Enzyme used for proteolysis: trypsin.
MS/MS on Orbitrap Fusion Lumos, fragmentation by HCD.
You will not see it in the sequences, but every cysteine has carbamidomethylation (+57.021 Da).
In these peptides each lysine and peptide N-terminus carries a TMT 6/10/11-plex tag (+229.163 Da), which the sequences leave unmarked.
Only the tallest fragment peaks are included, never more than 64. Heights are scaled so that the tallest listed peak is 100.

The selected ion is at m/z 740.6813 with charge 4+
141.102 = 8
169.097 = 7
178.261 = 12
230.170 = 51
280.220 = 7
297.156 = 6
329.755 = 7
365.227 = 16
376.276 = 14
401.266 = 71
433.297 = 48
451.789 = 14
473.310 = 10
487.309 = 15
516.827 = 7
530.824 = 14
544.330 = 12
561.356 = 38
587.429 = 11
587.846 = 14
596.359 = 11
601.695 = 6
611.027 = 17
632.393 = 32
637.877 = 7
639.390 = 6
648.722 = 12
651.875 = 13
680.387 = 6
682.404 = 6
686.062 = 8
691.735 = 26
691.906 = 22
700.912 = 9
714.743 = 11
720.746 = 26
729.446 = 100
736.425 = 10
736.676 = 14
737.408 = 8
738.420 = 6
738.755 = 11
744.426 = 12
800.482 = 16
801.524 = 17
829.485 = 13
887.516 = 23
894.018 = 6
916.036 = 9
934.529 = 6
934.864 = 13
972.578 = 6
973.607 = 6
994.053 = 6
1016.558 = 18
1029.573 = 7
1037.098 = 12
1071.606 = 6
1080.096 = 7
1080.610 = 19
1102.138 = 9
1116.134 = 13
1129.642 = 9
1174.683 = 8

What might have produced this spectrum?
KVDTASNQGNKLESAPAQGK
Confidence: near certain

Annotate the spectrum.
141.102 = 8 [internal AP-CO]
169.097 = 7 [internal AP]
178.261 = 12 [unknown]
230.170 = 51 [tag ion]
280.220 = 7 [unknown]
297.156 = 6 [internal PAQ]
329.755 = 7 [unknown]
365.227 = 16 [y_5++]
376.276 = 14 [y_1]
401.266 = 71 [b_3++]
433.297 = 48 [y_2]
451.789 = 14 [b_4++]
473.310 = 10 [unknown]
487.309 = 15 [b_5++]
516.827 = 7 [unknown]
530.824 = 14 [b_6++]
544.330 = 12 [y_3-NH3]
561.356 = 38 [y_3]
587.429 = 11 [b_1]
587.846 = 14 [b_7++]
596.359 = 11 [unknown]
601.695 = 6 [unknown]
611.027 = 17 [b_11+++]
632.393 = 32 [y_4]
637.877 = 7 [unknown]
639.390 = 6 [unknown]
648.722 = 12 [b_12+++]
651.875 = 13 [b_8++]
680.387 = 6 [b_9++]
682.404 = 6 [unknown]
686.062 = 8 [unknown]
691.735 = 26 [b_13+++]
691.906 = 22 [unknown]
700.912 = 9 [unknown]
714.743 = 11 [unknown]
720.746 = 26 [b_14+++]
729.446 = 100 [y_5]
736.425 = 10 [precursor-NH3++++]
736.676 = 14 [precursor-NH3++++ iso1]
737.408 = 8 [b_10++]
738.420 = 6 [unknown]
738.755 = 11 [unknown]
744.426 = 12 [b_15+++]
800.482 = 16 [y_6]
801.524 = 17 [b_3]
829.485 = 13 [y_12++]
887.516 = 23 [y_7]
894.018 = 6 [unknown]
916.036 = 9 [b_11++]
934.529 = 6 [unknown]
934.864 = 13 [unknown]
972.578 = 6 [b_12++]
973.607 = 6 [b_5]
994.053 = 6 [y_15++]
1016.558 = 18 [y_8]
1029.573 = 7 [y_16++]
1037.098 = 12 [b_13++]
1071.606 = 6 [b_14-H2O++]
1080.096 = 7 [y_17++]
1080.610 = 19 [b_14++]
1102.138 = 9 [unknown]
1116.134 = 13 [b_15++]
1129.642 = 9 [y_9]
1174.683 = 8 [b_7]